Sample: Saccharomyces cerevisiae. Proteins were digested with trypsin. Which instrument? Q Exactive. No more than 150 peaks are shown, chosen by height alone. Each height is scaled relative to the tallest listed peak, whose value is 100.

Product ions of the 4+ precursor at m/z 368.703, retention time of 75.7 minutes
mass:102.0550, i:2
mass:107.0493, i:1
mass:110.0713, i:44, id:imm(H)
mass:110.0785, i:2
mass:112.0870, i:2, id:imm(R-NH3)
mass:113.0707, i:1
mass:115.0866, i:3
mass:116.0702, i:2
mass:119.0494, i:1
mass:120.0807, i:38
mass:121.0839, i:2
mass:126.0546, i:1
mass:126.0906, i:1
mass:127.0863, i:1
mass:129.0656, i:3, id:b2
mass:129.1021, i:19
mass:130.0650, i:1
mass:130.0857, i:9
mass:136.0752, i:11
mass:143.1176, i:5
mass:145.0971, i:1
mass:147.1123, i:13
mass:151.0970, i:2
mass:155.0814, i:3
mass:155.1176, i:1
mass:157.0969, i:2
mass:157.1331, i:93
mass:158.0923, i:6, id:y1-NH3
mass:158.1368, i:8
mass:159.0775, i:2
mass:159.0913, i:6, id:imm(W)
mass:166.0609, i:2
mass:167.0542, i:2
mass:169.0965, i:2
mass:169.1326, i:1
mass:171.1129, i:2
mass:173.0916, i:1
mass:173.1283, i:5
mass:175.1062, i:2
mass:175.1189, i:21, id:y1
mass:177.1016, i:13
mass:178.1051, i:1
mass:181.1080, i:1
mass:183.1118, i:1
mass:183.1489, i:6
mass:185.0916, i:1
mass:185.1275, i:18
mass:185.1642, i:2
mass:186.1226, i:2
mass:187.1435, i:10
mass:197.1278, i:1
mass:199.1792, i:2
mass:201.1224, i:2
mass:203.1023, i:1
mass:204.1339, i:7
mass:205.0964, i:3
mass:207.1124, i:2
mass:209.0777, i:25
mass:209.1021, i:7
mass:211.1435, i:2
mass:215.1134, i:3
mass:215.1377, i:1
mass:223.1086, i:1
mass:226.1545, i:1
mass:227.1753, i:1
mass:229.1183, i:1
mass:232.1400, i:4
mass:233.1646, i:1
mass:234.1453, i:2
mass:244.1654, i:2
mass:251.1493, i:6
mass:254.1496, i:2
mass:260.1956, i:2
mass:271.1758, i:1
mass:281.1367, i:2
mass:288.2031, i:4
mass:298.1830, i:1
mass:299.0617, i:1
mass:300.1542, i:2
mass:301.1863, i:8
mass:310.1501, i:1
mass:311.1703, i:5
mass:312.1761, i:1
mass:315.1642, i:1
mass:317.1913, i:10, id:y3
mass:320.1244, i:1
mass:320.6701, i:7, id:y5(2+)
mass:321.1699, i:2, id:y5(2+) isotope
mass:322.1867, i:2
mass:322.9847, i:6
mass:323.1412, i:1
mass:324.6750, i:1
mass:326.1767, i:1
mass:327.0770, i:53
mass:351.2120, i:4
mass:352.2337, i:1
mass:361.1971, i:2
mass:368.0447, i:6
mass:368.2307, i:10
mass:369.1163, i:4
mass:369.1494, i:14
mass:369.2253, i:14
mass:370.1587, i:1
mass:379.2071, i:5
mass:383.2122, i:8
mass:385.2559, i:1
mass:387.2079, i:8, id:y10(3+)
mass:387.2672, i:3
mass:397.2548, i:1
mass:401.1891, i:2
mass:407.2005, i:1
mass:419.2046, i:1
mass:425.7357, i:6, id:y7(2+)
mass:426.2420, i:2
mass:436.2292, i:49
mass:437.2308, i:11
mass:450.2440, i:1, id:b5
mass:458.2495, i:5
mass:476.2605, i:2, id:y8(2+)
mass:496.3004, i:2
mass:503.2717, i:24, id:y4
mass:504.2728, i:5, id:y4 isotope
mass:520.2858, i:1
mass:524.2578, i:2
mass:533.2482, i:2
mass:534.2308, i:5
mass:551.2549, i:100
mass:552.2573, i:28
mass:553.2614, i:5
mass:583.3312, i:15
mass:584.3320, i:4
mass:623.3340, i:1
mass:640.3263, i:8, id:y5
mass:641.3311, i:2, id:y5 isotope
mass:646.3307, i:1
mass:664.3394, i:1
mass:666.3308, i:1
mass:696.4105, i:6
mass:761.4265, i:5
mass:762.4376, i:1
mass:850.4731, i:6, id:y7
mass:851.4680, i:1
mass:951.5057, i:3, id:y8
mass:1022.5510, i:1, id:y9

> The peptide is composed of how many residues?
Number of residues: 14.

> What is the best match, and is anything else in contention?
AGALHATPLHWAAR
Posterior probability: 99%
Further peaks fit a co-eluting peptide: GFTTISIAHR, charge 3, m/z 368.21; its peaks: 205.0964 b2, 312.1761 y2, 383.2122 y3, 496.3004 y4, 583.3312 y5, 696.4105 y6